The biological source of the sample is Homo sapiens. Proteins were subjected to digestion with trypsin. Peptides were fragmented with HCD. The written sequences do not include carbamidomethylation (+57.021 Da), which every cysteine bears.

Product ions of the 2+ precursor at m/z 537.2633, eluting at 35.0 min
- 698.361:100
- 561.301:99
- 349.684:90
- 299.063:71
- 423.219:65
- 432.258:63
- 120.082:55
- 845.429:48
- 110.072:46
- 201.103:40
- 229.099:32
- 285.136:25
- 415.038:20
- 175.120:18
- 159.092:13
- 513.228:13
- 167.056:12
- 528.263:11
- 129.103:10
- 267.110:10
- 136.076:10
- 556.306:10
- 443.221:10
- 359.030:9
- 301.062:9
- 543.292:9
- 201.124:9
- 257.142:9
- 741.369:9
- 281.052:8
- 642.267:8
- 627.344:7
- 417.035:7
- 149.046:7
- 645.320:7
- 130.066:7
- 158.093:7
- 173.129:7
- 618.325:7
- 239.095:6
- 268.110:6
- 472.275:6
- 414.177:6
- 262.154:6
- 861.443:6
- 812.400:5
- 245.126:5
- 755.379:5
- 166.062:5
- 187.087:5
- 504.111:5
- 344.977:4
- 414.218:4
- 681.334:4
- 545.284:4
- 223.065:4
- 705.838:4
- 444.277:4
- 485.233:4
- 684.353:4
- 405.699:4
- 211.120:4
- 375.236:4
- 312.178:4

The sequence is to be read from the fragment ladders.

Precursor m/z = 537.2633, charge = 2+, neutral mass = 1072.512 Da.

y ions, from the C-terminus, starting at water plus a proton (19.018):
y1 175.120: +156.102 = R
y2 262.154: +87.034 = S
y3 375.236: +113.082 = L/I
y4 432.258: +57.022 = G
y5 561.301: +129.043 = E
y6 698.361: +137.060 = H
y7 845.429: +147.068 = F
Between the last y ion and the whole peptide (MH+): 228.09 = a mass that would fit M + P, or N + N

b ions, from the N-terminus, starting at a proton (1.007):
b 229.099: +228.092 = a mass that would fit D + L/I, or E + V, or M + P, or N + N
b 513.228: +284.129 = a mass that would fit F + H
b 642.267: +129.039 = E

From these steps alone: [228.092]FHEGLSR. I and L are not distinguished.

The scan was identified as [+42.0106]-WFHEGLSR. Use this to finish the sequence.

- [+42.0106]-W: calculated 228.090, observed 228.092
Whole peptide: calculated 1072.509 Da, measured 1072.512.

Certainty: 99%
Fragment assignments: 110.072 is imm. H; 120.082 is imm. F; 158.093 is y1-17; 159.092 is imm. W; 173.129 is int. LS-28; 175.120 is y1; 201.103 is a1; 201.124 is int. LS; 229.099 is b1; 245.126 is y2-17; 257.142 is int. FH-28; 262.154 is y2; 267.110 is int. HE; 285.136 is int. FH; 349.684 is y6^2+; 375.236 is y3; 414.177 is int. FHE; 414.218 is y7-18^2+; 423.219 is y7^2+; 432.258 is y4; 485.233 is a3; 513.228 is b3; 528.263 is precursor-18^2+; 543.292 is y5-18; 561.301 is y5; 642.267 is b4; 681.334 is y6-17; 698.361 is y6; 845.429 is y7